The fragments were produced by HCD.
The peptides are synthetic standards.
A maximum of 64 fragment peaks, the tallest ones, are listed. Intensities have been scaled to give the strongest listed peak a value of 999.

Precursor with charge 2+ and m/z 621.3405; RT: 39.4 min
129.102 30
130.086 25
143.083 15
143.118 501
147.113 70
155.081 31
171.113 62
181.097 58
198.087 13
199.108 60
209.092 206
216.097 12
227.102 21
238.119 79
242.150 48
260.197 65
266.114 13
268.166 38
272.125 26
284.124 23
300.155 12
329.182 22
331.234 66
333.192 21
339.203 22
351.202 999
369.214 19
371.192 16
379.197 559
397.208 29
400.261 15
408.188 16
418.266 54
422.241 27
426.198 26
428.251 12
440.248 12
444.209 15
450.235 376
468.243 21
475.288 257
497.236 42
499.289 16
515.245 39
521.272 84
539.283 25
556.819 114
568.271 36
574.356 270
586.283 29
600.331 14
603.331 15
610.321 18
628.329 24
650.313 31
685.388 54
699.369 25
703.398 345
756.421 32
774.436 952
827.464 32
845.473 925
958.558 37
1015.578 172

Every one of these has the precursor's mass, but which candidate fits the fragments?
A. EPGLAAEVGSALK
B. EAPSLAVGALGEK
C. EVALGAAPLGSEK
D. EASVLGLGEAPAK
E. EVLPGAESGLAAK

Option A: EPGLAAEVGSALK.

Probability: 0.99
Annotated peaks: 129.102 y1-H2O, 130.086 y1-NH3, 143.083 int(AA), 143.118 int(GL-CO), 147.113 y1, 155.081 int(PG), 171.113 int(GL), 198.087 int(GSA-H2O), 199.108 a2, 209.092 b2-H2O, 216.097 int(GSA), 227.102 b2, 242.150 int(GLA), 260.197 y2, 266.114 b3-H2O, 268.166 int(PGL), 272.125 int(AAE), 284.124 b3, 300.155 int(AEV), 329.182 int(GSAL), 331.234 y3, 339.203 int(PGLA), 369.214 a4, 371.192 int(AAEV), 379.197 b4-H2O, 397.208 b4, 418.266 y4, 440.248 a5, 450.235 b5-H2O, 468.243 b5, 475.288 y5, 499.289 y11-H2O 2+, 521.272 b6-H2O, 539.283 b6, 556.819 y12 2+, 574.356 y6, 650.313 b7-H2O, 685.388 y7-H2O, 703.398 y7, 756.421 y8-H2O, 774.436 y8, 827.464 y9-H2O, 845.473 y9, 958.558 y10, 1015.578 y11